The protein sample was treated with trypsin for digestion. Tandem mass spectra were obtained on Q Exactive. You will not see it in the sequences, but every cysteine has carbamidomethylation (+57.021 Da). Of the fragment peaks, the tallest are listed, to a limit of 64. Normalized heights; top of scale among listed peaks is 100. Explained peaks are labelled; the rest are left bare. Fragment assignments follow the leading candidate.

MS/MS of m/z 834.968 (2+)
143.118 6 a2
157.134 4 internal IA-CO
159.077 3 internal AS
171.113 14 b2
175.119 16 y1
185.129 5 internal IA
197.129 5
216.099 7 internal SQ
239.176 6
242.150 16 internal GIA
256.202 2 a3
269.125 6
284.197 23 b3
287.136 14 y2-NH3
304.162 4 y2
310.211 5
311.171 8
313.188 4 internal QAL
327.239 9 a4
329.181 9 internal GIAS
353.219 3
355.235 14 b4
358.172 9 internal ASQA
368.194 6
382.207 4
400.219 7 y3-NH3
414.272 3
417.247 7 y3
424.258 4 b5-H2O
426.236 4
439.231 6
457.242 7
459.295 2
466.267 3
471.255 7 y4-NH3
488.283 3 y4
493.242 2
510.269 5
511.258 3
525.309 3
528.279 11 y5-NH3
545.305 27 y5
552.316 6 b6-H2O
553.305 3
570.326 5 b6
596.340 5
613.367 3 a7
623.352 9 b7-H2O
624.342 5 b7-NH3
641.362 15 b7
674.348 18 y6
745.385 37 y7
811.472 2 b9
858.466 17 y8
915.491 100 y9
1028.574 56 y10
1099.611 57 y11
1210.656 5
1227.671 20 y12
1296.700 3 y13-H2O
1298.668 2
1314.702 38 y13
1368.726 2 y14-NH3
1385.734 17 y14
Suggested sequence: IGIASQALGIAEGALER
Confidence in the match: 0.99
Cleavages seen: 15 of 16
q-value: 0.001
Neutral mass: 1667.921 Da
Order not shown by the fragments: I1-G2